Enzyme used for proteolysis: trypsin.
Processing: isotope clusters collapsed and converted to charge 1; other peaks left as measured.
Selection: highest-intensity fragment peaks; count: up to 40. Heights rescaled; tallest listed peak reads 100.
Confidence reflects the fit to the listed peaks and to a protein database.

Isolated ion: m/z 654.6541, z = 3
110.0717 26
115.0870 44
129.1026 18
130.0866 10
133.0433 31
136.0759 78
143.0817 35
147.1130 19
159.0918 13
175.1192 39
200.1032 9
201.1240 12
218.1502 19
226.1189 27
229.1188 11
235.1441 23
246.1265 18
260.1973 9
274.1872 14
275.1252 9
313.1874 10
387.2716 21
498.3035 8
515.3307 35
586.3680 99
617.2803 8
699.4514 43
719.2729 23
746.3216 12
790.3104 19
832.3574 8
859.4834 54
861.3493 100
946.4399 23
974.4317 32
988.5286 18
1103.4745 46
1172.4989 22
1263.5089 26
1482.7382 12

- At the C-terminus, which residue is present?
  R = arginine.

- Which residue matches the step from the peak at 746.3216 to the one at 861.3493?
  Taking the difference yields 115.0277, in agreement with aspartate (D), residue mass 115.0269.

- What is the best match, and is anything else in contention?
  AAAEHHEDLEC[+57.0215]LAQLVR, probability 0.99

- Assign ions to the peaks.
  {"110.0717": "H immonium", "115.0870": "a2", "133.0433": "C(cam) immonium", "143.0817": "b2", "175.1192": "y1", "200.1032": "int. AQ", "201.1240": "int. DL-CO", "229.1188": "int. DL", "274.1872": "y2", "275.1252": "int. HH", "313.1874": "int. LAQ", "387.2716": "y3", "498.3035": "y4-NH3", "515.3307": "y4", "586.3680": "y5", "617.2803": "b6", "699.4514": "y6", "746.3216": "b7", "859.4834": "y7", "861.3493": "b8", "946.4399": "a9", "974.4317": "b9", "988.5286": "y8", "1103.4745": "b10", "1263.5089": "b11", "1482.7382": "y12"}

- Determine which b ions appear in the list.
  b2, b6, b7, b8, b9, b10 and b11.

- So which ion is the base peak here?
  For m/z 861.3493, the assignment is b8: the first 8 residues (AAAEHHED), charge 1+.

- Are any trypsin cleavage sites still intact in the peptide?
  None were missed.